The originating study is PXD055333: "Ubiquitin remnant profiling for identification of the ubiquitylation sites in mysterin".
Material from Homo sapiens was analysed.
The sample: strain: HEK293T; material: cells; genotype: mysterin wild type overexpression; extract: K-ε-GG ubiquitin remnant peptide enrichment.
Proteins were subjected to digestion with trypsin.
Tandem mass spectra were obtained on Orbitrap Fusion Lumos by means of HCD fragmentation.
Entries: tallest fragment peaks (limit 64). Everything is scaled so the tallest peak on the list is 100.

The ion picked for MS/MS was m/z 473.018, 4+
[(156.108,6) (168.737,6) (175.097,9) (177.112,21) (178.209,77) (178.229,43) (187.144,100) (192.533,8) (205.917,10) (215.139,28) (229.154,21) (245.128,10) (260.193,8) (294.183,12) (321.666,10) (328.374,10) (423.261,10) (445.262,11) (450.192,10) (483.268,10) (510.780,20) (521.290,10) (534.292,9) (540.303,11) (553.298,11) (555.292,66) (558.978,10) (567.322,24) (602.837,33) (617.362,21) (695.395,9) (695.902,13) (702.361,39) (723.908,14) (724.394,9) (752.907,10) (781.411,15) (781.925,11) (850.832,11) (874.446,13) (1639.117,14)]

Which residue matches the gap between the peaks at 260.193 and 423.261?
The distance between the peaks is 163.068, which fits the residue mass of tyrosine (Y), 163.063.

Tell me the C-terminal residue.
Lysine, symbol K.

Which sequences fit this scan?
TLLDK[GG]ALTQRPDYIK (confident, 99%)

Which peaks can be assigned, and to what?
a2 (187.144); b2 (215.139); y2 (260.193); y3 (423.261); TQRP internal (483.268); y8²⁺ (510.780); y12³⁺ (521.290); y13³⁺ (558.978); y9²⁺ (567.322); y10²⁺ (602.837); y11²⁺ (723.908); y12²⁺ (781.411)

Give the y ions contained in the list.
y2, y3, y8, y9, y10, y11, y12 and y13.

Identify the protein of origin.
Anaphase-promoting complex subunit 7 (ANAPC7, Q9UJX3), residues 429 to 443.